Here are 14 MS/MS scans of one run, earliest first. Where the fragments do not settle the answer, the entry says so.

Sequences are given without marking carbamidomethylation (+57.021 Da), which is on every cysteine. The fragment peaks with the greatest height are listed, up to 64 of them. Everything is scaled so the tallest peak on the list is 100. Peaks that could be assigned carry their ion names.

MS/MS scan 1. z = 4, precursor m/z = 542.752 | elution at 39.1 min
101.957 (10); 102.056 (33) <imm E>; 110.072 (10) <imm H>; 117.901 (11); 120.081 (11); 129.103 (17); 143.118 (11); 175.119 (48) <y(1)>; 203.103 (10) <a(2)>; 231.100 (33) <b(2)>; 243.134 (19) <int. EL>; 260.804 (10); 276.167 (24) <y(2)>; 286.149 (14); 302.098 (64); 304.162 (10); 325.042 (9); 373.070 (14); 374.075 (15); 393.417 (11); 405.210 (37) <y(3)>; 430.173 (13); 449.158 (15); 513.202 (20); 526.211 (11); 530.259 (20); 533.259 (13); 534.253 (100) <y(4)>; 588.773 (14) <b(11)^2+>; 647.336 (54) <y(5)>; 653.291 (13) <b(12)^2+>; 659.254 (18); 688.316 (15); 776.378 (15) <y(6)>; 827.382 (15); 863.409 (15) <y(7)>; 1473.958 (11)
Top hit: TESAHAHISNQESELEETR
Estimated confidence: 99%
Other contenders: none
PTMs: none
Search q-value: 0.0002
Measured neutral mass: 2166.979 Da
Residues whose order the peaks leave open: T1-E2, S3-Q11

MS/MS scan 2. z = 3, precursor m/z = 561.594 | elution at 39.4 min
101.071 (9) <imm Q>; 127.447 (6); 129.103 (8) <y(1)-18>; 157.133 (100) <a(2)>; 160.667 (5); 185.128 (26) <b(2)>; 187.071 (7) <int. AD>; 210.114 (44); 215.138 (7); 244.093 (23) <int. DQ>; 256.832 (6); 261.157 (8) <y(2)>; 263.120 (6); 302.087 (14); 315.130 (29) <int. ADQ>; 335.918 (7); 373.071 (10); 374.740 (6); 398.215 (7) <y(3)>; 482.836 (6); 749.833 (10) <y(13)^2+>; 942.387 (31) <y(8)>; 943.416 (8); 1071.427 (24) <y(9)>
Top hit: AIADQLEGNEDEHNK
Estimated confidence: 90%
Other contenders: none
PTMs: none
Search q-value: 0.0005
Measured neutral mass: 1681.760 Da
Residues whose order the peaks leave open: A1-I2, A3-L6, G8-E12, N14-K15

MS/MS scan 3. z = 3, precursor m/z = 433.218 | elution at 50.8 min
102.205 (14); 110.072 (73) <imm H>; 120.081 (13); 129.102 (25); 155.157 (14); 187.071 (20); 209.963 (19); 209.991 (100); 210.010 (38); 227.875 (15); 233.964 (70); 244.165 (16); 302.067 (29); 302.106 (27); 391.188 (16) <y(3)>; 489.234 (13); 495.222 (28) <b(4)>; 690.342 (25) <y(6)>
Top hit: HEVEIGELESR
Estimated confidence: 90%
Other contenders: none
PTMs: none
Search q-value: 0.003
Measured neutral mass: 1296.632 Da
Residues whose order the peaks leave open: H1-E4, G6-L8, E9-R11

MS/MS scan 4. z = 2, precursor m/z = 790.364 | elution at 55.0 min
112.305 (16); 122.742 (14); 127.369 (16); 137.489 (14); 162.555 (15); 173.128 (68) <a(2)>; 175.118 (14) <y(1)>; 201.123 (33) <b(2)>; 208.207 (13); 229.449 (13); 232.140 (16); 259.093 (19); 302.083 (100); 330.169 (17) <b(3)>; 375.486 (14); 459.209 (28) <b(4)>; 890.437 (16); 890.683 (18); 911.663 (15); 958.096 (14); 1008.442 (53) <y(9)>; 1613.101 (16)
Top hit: SLEEIDDGTQGM(+15.99)IR
Estimated confidence: 90%
Other contenders: none
PTMs: oxidation on M12
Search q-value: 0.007
Measured neutral mass: 1578.713 Da
Residues whose order the peaks leave open: S1-L2, D6-I13

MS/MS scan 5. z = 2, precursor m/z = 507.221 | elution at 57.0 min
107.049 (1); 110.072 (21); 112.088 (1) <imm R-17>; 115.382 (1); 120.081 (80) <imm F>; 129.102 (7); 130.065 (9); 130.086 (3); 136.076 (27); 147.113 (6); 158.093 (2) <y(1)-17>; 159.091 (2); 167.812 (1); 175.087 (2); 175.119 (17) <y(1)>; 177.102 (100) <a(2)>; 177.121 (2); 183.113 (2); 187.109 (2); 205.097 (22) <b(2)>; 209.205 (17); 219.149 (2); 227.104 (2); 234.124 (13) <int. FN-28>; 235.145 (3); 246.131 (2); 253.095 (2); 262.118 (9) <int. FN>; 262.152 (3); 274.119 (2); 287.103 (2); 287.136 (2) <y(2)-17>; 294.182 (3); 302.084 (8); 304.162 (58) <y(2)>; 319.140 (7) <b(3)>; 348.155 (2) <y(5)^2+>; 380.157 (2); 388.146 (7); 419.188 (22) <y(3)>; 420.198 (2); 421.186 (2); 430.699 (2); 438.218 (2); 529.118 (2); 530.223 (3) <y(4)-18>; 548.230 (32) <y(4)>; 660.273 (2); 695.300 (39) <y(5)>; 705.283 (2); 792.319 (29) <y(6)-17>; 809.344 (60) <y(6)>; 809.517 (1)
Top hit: GFNFEDER
Estimated confidence: 99%
Other contenders: none
PTMs: none
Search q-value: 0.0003
Measured neutral mass: 1012.427 Da
Residues whose order the peaks leave open: G1-F2

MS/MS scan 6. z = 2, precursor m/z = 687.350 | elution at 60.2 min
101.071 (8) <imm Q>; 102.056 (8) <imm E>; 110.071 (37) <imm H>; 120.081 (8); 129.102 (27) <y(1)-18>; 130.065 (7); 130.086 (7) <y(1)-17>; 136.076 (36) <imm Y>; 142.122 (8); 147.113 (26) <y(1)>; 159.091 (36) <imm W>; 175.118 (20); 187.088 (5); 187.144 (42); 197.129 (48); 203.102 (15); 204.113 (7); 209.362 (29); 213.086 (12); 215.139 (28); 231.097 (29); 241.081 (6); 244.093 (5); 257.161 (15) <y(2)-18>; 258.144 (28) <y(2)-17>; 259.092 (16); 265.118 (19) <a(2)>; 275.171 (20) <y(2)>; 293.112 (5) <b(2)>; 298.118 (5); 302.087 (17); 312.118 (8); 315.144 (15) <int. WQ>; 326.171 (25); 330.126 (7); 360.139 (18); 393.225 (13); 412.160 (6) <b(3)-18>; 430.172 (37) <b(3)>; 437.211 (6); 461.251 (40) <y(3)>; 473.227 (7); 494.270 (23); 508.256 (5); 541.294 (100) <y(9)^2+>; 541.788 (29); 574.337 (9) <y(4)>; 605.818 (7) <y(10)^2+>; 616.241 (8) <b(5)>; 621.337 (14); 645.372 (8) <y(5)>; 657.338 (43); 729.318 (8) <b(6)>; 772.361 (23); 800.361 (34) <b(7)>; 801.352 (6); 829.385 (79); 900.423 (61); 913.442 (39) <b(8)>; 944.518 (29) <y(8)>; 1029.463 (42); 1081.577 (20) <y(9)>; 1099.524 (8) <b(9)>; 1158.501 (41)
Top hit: YEHGEIAIWQK
Estimated confidence: 90%
Other contenders: none
PTMs: none
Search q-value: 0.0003
Measured neutral mass: 1372.685 Da
Residues whose order the peaks leave open: G4-E5
Probably co-isolated: LTEEAGDYTAFR, 2+, precursor 686.82. Ions: y(1) 175.118, b(2) 215.139, y(3) 393.225, b(4) 473.227, y(4) 494.270, y(5) 657.338, y(6) 772.361, y(7) 829.385, y(8) 900.423, y(9) 1029.463, y(10) 1158.501

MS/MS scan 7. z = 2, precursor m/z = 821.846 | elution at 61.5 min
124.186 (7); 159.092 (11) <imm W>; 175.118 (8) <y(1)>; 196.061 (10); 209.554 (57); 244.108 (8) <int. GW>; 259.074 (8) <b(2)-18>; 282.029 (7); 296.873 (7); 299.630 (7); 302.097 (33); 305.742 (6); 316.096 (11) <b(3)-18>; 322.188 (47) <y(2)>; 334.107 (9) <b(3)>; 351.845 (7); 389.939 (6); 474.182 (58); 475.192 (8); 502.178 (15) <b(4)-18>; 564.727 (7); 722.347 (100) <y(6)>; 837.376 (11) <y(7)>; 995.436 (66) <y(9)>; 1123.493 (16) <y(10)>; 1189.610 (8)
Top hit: EM(+15.99)GWQGTDPSTDFR
Estimated confidence: 99%
Other contenders: none
PTMs: oxidation on M2
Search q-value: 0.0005
Measured neutral mass: 1641.677 Da
Residues whose order the peaks leave open: E1-G3, G6-T7, P9-D12

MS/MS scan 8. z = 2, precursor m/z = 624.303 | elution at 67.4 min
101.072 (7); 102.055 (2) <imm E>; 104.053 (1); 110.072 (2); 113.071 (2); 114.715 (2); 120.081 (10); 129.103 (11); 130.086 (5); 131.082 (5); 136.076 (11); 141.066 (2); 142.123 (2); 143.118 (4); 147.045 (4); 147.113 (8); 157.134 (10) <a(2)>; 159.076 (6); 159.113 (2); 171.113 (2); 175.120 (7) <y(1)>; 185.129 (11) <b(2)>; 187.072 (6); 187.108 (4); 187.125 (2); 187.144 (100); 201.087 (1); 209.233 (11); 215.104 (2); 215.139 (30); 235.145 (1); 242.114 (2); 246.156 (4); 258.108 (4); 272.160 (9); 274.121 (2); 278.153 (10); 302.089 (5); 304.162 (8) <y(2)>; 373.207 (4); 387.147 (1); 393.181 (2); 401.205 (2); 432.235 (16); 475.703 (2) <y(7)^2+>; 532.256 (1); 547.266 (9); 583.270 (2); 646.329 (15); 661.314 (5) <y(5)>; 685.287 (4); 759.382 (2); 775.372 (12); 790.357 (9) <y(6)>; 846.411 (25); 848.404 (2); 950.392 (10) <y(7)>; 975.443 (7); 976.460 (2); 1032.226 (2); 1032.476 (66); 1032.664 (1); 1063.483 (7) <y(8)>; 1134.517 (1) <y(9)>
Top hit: LALCEELDER
Estimated confidence: 90%
Other contenders: none
PTMs: only the fixed ones
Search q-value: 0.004
Measured neutral mass: 1246.591 Da
Residues whose order the peaks leave open: E6-D8
Probably co-isolated: TLGEAEVDWAR, 2+, precursor 623.81. Ions: b(2) 215.139, y(2) 246.156, b(3) 272.160, b(4) 401.205, y(3) 432.235, y(4) 547.266, y(5) 646.329, y(6) 775.372, y(7) 846.411, y(9) 1032.476

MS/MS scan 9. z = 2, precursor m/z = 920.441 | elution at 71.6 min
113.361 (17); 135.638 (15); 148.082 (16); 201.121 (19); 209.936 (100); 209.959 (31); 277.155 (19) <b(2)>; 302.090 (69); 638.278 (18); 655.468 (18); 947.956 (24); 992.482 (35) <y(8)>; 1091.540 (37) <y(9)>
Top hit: IYEDDIVADELCTKR
Estimated confidence: 60%
Other contenders: none
Measured neutral mass: 1838.867 Da

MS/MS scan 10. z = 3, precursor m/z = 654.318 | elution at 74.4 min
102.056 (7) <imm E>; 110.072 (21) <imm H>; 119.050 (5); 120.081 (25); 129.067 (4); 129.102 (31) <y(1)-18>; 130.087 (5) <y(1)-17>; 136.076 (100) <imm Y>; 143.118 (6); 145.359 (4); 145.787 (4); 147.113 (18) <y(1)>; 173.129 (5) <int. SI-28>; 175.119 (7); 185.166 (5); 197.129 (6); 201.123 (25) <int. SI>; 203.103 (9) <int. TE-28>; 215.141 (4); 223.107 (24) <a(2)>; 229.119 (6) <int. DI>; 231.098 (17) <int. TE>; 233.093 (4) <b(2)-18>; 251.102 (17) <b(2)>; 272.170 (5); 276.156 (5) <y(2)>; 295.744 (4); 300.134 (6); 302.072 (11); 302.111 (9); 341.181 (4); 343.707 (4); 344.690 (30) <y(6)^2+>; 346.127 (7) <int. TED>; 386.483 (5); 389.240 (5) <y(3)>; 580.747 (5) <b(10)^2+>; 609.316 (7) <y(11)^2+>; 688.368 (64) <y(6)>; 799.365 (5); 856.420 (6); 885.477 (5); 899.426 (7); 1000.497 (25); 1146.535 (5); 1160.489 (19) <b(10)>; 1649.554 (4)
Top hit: YSINEHATEDIPAMIEK
Estimated confidence: 99%
Other contenders: none
PTMs: none
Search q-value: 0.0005
Measured neutral mass: 1959.932 Da
Residues whose order the peaks leave open: Y1-S2, I3-H6, A7-D10, P12-M14

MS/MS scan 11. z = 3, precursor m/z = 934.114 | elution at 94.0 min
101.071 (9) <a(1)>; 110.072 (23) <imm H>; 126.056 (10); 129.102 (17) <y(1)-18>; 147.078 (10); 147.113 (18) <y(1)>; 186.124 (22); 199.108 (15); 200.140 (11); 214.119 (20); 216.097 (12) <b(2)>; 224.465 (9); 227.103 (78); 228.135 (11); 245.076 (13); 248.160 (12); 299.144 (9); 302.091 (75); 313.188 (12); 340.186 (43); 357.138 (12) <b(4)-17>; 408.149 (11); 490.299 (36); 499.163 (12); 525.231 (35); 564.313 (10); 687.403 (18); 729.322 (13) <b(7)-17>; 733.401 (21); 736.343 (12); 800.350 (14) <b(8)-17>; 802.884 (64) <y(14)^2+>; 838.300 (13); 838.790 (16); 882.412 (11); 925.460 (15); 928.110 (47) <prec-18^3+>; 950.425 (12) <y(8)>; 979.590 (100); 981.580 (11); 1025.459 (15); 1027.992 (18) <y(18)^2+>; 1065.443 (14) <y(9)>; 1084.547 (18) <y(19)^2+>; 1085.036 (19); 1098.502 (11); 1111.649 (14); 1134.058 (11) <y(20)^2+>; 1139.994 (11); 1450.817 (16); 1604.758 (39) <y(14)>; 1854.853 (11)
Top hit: QSASCVLALEHPPVFVDSWGETNEK
Estimated confidence: 90%
Other contenders: none
PTMs: only the fixed ones
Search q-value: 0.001
Measured neutral mass: 2799.320 Da
Residues whose order the peaks leave open: Q1-S2, A3-C5, A8-H11, P12-V16, S18-E24

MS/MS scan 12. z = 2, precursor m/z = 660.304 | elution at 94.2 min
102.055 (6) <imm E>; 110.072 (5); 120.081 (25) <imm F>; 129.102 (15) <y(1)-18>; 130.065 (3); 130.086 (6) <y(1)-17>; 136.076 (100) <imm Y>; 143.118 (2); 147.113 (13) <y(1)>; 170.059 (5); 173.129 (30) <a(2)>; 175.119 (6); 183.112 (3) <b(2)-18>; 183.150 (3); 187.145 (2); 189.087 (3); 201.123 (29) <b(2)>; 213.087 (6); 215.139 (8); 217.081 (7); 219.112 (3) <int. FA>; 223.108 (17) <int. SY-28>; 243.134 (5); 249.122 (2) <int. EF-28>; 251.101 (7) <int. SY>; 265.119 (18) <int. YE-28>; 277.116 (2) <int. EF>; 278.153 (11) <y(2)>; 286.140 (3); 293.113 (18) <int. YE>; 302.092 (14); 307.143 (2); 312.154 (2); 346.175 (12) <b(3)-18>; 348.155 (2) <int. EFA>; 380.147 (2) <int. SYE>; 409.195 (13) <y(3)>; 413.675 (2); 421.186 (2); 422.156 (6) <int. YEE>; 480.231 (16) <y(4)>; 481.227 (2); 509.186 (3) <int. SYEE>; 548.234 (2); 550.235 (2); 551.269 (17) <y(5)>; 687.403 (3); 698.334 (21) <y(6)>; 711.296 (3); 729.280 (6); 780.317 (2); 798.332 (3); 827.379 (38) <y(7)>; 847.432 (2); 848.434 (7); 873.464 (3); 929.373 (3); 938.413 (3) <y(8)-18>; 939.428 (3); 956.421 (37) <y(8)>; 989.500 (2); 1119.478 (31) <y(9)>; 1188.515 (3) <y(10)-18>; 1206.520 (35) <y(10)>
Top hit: ISYEEFAAMMK
Estimated confidence: 99%
Other contenders: none
PTMs: none
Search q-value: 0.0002
Measured neutral mass: 1318.593 Da
Residues whose order the peaks leave open: none

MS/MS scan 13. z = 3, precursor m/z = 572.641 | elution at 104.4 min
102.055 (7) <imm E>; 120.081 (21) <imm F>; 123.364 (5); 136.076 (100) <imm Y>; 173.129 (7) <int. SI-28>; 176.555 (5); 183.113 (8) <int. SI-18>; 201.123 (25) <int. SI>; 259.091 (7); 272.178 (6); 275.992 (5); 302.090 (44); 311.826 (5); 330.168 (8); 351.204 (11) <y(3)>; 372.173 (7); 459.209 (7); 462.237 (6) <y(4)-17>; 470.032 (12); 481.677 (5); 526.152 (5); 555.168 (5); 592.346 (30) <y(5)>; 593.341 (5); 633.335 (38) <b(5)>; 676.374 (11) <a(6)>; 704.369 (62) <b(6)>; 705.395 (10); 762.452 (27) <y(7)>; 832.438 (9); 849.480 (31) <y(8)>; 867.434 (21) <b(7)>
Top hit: RSIFEAYSGILQGFK
Estimated confidence: 90%
Other contenders: none
PTMs: none
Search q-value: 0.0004
Measured neutral mass: 1714.901 Da
Residues whose order the peaks leave open: R1-E5, G9-I10, L11-Q12, G13-K15

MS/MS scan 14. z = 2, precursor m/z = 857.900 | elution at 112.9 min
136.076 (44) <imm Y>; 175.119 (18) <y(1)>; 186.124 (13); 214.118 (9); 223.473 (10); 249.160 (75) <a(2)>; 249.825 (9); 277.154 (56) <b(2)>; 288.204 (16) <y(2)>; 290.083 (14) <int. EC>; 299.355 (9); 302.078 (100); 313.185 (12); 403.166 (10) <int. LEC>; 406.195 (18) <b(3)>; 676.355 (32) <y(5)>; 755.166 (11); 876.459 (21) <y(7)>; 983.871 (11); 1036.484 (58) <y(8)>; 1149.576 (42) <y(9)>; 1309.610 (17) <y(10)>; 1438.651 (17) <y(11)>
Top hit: YLECLCSLMQELR
Estimated confidence: 99%
Other contenders: none
PTMs: only the fixed ones
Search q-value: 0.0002
Measured neutral mass: 1713.785 Da
Residues whose order the peaks leave open: Y1-L2, S7-L8, M9-E11

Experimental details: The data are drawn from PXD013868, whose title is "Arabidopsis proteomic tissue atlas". This sample is of Arabidopsis thaliana origin. The sample: strain: Columbia-0; genotype: wild type. The proteins were cleaved with trypsin. For these measurements the instrument was Q Exactive HF and fragmentation was done by HCD.